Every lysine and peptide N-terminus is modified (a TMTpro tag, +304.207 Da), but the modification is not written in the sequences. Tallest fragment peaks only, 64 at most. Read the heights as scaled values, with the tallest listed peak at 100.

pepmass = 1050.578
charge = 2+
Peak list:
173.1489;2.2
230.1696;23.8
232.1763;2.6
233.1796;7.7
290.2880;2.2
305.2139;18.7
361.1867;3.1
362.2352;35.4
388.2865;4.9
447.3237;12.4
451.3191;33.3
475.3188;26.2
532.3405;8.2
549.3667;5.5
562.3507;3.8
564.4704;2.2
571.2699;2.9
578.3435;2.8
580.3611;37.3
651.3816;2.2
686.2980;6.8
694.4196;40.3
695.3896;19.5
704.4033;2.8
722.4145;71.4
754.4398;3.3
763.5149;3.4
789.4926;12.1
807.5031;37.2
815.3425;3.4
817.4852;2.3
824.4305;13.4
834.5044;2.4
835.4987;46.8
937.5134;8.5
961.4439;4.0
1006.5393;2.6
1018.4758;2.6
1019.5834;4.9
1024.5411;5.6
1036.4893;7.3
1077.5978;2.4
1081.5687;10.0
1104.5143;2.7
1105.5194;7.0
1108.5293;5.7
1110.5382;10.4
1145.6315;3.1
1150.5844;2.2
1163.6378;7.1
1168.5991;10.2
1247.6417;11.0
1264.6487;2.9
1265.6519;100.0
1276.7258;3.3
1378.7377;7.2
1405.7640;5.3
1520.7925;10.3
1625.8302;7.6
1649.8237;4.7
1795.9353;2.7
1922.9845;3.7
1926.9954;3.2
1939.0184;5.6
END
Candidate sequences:
1. GIGW[Trp->Kynurenin]IPSGSLEDEK | 0.90
Mods: oxidation to kynurenine on W4
Molecular formula: C81[13C]14H152N18[15N]4O30
Monoisotopic mass: 2099.1396 Da
Matched intensity: 81%
Protein: Nebulin (Neb, A0A571BF58)
Location: 2659-2672
Observed mass: 2099.141 Da
Order not shown by the fragments: none
Fragment ions:
* 305.2139 = cleaved tag
* 361.1867 = internal-IGW[Trp->Kynurenin]
* 362.2352 = b1
* 447.3237 = a2
* 451.3191 = y1
* 475.3188 = b2
* 532.3405 = b3
* 562.3507 = y2-H2O
* 571.2699 = internal-PSGSLE
* 580.3611 = y2
* 694.4196 = a4
* 695.3896 = y3
* 704.4033 = b4-H2O
* 722.4145 = b4
* 807.5031 = a5
* 817.4852 = b5-H2O
* 824.4305 = y4
* 835.4987 = b5
* 937.5134 = y5
* 1006.5393 = y6-H2O
* 1019.5834 = b7
* 1024.5411 = y6
* 1081.5687 = y7
* 1145.6315 = b9-H2O
* 1150.5844 = y8-H2O
* 1163.6378 = b9
* 1168.5991 = y8
* 1247.6417 = y9-H2O
* 1265.6519 = y9
* 1276.7258 = b10
* 1378.7377 = y10
* 1405.7640 = b11
* 1520.7925 = b12
* 1625.8302 = y12
* 1649.8237 = b13

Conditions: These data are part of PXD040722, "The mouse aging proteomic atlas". The analysed material came from Mus musculus. Recorded for this sample: strain: C57BL/6J; genotype: wild type; mixed in run: ages 6, 15, 24 and 30 months. The protease used was trypsin. What were the spectra measured on? Orbitrap Fusion Lumos.